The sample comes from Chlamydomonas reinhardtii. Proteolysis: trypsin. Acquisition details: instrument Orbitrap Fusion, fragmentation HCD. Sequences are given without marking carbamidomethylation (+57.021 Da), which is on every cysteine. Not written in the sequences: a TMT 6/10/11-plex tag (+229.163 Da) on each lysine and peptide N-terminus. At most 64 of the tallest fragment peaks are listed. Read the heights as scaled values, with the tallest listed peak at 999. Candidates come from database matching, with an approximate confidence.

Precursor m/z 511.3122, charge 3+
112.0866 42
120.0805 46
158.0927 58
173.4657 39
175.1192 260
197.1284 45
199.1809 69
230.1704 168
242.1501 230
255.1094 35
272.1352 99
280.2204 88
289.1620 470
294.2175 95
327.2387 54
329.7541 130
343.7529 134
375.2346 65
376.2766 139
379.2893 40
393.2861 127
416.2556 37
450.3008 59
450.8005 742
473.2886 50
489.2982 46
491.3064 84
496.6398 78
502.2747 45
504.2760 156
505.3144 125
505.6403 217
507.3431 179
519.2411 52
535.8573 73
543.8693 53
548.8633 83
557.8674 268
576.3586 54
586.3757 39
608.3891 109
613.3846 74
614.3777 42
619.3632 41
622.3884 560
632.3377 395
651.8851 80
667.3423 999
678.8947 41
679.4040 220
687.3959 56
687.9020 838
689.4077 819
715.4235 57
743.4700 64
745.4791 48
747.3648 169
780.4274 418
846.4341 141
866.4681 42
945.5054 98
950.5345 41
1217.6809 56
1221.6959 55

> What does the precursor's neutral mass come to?
Subtract 1.00728 from the m/z and multiply the result by 3: 1530.915 Da.

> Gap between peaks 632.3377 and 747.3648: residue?
The separation is 115.0271, consistent with aspartate (D) at residue mass 115.0269.

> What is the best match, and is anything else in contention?
KVVDLTENR (0.99)

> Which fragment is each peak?
175.1192 y1 +R | 289.1620 y2 +N | 632.3377 y5 +LTE | 747.3648 y6 +D | 846.4341 y7 +V | 945.5054 y8 +V | 294.2175 b1²⁺ +K | 343.7529 b2²⁺ +V | 393.2861 b3²⁺ +V | 450.8005 b4²⁺ +D | 507.3431 b5²⁺ +L | 557.8674 b6²⁺ +T | 622.3884 b7²⁺ +E | 679.4040 b8²⁺ +N | 158.0927 y1-NH3 | 272.1352 y2-NH3 | 548.8633 b6-H2O²⁺ | 613.3846 b7-H2O²⁺ | 505.3144 p-H2O³⁺ | 505.6403 p-NH3³⁺ | 112.0866 R-NH3 immonium | 230.1704 cleaved tag

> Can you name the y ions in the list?
y1, y2, y5, y6, y7 and y8.

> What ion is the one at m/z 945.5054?
mz=945.5054; ion=y8; description=the last 8 residues (VVDLTENR), charge 1+